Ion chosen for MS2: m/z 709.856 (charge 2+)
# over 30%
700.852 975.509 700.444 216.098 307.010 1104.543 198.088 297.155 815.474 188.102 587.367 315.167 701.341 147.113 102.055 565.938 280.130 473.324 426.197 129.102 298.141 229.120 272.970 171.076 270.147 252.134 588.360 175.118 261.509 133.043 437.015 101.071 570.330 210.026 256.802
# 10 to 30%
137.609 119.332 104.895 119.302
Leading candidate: QSVEC[Carbamidomethyl]DINGLRK, probability 99%
Modifications: carbamidomethylation on C5; Molecular formula: C57H99N19O21S; Monoisotopic mass: 1417.6984 Da; Bond coverage: 8 of 11; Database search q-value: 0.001; Measured neutral mass: 1417.697 Da
Annotation:
precursor-H2O++	700.852
y8	975.509
y6	700.444
b2	216.098
y9	1104.543
b2-H2O	198.088
b3-H2O	297.155
y7	815.474
a2	188.102
y5	587.367
b3	315.167
precursor-NH3++	701.341
y1	147.113
immonium E	102.055
y4	473.324
b4-H2O	426.197
y1-H2O	129.102
b3-NH3	298.141
int VE	229.120
immonium C(cam)	133.043
a1	101.071
y5-NH3	570.330

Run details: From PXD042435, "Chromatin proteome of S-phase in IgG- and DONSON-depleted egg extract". The specimen is from Xenopus laevis. Chromatin isolated, run 1 cm on 5-20% gradient gel, cut into 10 bands, in-gel trypsin digestion, nano LC-MS/MS 30 min gradient on Orbitrap Fusion Lumos, data-dependent acquisition. Conditions of this sample: material: egg extract replicating chromatin; fraction: band 10. Enzymatic digestion was performed using trypsin. Spectra were acquired on Orbitrap Fusion Lumos.